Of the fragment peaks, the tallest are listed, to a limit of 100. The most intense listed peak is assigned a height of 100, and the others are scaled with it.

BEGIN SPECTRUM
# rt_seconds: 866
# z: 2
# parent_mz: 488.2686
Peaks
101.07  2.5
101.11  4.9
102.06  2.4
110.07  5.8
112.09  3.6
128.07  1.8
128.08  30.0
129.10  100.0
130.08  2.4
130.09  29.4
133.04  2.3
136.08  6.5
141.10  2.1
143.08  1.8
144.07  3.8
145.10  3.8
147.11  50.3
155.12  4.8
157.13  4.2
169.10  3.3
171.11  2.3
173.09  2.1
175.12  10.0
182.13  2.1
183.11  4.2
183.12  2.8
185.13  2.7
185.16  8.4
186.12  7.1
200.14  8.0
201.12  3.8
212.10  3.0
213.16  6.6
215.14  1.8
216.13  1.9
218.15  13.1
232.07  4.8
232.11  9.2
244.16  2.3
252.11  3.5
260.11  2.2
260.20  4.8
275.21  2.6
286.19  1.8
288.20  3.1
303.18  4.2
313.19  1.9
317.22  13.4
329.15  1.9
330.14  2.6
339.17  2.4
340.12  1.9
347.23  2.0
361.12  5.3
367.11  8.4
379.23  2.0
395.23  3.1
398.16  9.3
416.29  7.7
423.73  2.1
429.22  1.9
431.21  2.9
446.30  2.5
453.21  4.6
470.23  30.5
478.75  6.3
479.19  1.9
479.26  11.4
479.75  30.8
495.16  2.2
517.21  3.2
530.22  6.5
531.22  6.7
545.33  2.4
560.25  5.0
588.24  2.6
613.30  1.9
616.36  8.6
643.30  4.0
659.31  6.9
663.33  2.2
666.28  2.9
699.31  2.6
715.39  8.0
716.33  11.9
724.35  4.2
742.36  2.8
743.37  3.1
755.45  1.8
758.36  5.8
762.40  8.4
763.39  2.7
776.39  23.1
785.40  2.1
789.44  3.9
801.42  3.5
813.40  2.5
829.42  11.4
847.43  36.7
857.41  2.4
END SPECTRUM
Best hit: KAC[Carbamidomethyl]AEVGIK (0.99)
Calculated mass: 974.5219 Da; Precursor mass error: +0.8 ppm; Protein: Uncharacterized protein (AXG93_673s1540, A0A176WIM3); Organism: Marchantia polymorpha; Measured neutral mass: 974.523 Da
Annotated peaks: 129.10 y1-H2O; 147.11 y1; 847.43 y8; 479.75 prec-NH3^2+; 130.09 y1-NH3; 776.39 y7; 317.22 y3; 716.33 b7; 479.26 prec-H2O^2+; 829.42 b8; 616.36 y6; 200.14 b2; 416.29 y4; 659.31 b6; 361.12 int. C[Carbamidomethyl]AE; 560.25 b5; 101.11 a1; 260.20 y2; 183.11 b2-NH3; 431.21 b4; 699.31 b7-NH3; 545.33 y5; 102.06 immonium E; 133.04 immonium C(cam); 182.13 b2-H2O

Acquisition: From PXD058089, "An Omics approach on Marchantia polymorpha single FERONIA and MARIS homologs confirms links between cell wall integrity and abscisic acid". Origin (species): Marchantia polymorpha. The digestion used trypsin. Instrument: Q Exactive Plus (fragmentation by HCD).